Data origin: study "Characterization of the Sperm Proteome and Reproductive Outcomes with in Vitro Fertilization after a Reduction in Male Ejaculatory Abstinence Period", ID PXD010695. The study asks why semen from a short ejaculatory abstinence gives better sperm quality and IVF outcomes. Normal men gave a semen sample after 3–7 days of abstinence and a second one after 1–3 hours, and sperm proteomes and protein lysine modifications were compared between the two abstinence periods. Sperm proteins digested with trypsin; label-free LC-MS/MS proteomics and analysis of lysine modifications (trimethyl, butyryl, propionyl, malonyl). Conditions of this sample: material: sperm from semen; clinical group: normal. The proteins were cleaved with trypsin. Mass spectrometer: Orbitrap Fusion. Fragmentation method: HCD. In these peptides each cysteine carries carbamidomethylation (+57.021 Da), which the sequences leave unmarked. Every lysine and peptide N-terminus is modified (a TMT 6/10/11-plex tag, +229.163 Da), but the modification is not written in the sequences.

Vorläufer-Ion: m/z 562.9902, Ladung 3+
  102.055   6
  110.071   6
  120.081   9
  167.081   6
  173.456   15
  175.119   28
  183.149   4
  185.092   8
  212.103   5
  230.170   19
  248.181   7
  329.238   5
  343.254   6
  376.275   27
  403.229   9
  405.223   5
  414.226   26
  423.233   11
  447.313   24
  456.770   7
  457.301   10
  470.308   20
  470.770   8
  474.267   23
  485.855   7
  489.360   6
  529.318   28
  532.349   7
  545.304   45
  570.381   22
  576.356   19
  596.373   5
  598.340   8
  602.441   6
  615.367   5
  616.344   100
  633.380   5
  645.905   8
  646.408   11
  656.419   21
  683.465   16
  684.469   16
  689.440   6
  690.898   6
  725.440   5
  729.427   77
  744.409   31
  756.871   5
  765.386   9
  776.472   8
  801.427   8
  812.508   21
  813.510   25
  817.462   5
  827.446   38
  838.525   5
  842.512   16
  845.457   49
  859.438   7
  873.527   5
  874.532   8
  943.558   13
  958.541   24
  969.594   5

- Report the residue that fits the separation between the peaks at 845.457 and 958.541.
  They sit 113.084 apart, and that matches leucine or isoleucine (L/I) (residue mass 113.084).

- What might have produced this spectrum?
  1. LGESQTLLAAAVER (prob. 99%)

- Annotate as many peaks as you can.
  imm(E)	102.055
y1	175.119
intact tag	230.170
b1	343.254
y3	403.229
y4	474.267
b3	529.318
y5	545.304
b4-H2O	598.340
y7	729.427
b5	744.409
a6	817.462
b6-H2O	827.446
y8	842.512
b6	845.457
y9	943.558
b7	958.541
Likely interfering peptide: NLLLEPSLEAK [z=3] - y1 376.275, y2 447.313, b2 457.301, b3 570.381, y3 576.356, b4 683.465, y4 689.440, y5 776.472, b5 812.508, y6 873.527